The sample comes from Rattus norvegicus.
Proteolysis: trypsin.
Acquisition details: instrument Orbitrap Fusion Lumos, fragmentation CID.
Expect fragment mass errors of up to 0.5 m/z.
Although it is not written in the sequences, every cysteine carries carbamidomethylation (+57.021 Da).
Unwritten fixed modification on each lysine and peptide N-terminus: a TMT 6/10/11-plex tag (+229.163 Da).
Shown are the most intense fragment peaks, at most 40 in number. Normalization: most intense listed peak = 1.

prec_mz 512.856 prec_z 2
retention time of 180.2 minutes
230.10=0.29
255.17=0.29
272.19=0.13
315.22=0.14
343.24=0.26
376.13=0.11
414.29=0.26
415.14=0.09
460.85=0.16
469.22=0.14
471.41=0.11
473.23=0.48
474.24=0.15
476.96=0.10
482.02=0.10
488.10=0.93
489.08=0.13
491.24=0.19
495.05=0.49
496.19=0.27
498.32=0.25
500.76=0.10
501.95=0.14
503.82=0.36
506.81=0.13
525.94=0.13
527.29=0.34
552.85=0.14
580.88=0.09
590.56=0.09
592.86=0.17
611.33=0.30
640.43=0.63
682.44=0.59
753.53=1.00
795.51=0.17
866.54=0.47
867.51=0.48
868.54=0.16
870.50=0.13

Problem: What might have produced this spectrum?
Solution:
- LALILPR (prob. 95%)

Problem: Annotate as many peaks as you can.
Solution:
y2-NH3: 255.17
y2: 272.19
a1: 315.22
b1: 343.24
b2: 414.29
b2 iso1: 415.14
y4: 498.32
prec-H2O(2+): 503.82
b3: 527.29
y5: 611.33
b4: 640.43
y6: 682.44
b5: 753.53

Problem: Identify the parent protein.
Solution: medium-chain acyl-CoA ligase (Acsm1, A0A0G2K125), residues 194 to 200; the same sequence is also encoded elsewhere (other genes: 4).